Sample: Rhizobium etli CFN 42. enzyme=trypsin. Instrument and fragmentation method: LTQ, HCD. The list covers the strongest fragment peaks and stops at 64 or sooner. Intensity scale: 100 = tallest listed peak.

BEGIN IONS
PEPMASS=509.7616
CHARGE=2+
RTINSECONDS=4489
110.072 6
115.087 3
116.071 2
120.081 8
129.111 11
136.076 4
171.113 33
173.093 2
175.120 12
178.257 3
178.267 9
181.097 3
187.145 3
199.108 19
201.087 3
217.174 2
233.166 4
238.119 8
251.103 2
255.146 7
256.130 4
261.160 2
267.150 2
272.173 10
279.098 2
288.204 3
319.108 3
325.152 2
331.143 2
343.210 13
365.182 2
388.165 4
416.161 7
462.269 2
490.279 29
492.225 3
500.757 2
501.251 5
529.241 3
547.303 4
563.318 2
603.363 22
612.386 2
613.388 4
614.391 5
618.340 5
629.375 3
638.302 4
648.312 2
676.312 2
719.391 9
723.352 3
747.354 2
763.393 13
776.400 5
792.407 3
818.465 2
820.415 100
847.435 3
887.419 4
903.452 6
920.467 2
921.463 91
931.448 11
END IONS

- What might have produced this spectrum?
  1. PTGC[Carbamidomethyl]LFAPR	almost certain, 99%

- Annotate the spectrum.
  120.081 F immonium, 171.113 a2, 175.120 y1, 181.097 b2-H2O, 199.108 b2, 233.166 int(LF-CO), 238.119 b3-H2O, 255.146 y2-NH3, 256.130 b3, 261.160 int(LF), 272.173 y2, 319.108 int(TGC[Carbamidomethyl]), 331.143 int(GC[Carbamidomethyl]L), 343.210 y3, 388.165 a4, 416.161 b4, 490.279 y4, 492.225 int(C[Carbamidomethyl]LFA), 500.757 prec-H2O++, 501.251 prec-NH3++, 529.241 b5, 603.363 y5, 676.312 b6, 747.354 b7, 763.393 y6, 820.415 y7, 903.452 y8-H2O, 921.463 y8